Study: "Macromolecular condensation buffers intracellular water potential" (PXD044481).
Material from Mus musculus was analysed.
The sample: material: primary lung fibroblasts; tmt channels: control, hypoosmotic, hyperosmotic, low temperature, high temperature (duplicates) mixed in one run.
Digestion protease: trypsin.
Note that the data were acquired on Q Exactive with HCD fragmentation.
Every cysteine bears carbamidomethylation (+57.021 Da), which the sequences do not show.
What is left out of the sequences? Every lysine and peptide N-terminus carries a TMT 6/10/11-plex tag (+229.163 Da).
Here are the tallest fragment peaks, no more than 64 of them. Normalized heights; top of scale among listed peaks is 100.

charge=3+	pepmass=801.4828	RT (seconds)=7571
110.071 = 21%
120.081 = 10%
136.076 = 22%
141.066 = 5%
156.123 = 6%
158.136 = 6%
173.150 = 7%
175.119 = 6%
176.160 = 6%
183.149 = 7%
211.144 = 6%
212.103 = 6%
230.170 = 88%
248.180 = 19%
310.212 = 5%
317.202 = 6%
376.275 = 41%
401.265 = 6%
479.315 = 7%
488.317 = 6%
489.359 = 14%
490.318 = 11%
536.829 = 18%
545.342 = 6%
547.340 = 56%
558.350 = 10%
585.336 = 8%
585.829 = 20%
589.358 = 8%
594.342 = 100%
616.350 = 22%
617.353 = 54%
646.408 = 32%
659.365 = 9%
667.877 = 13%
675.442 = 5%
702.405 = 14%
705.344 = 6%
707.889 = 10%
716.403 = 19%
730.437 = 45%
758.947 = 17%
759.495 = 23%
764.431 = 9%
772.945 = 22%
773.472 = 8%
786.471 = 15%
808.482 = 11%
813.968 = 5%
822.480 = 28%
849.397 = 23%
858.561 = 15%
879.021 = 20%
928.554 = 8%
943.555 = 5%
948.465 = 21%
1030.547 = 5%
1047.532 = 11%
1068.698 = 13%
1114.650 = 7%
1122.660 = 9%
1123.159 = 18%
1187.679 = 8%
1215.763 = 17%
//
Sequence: VKDRDDFPIVLVGNK (prob. 0.99)
Elemental formula: C101[13C]12H187N24[15N]3O29; Precursor mass error: -1.5 ppm; Bond coverage: 12 of 14; Protein match: Ras-related protein R-Ras (Rras, P10833); Protein's organism: Mus musculus; Observed mass: 2401.427 Da; Order not shown by the fragments: V1-D3
Assigned peaks:
mz,ion
376.28,y1
490.32,y2
547.34,y3
646.41,y4
759.50,y5
858.56,y6
1068.70,y8
1215.76,y9
401.27,b3++
479.32,b4++
536.83,b5++
1187.68,b6
594.34,b6++
667.88,b7++
716.40,b8++
772.95,b9++
822.48,b10++
879.02,b11++
928.55,b12++
585.34,b6-H2O++
585.83,b6-NH3++
659.37,b7-NH3++
707.89,b8-NH3++
764.43,b9-NH3++
813.97,b10-NH3++
183.15,internal-PI-CO
211.14,internal-PI
310.21,internal-PIV
120.08,immonium F
230.17,tag ion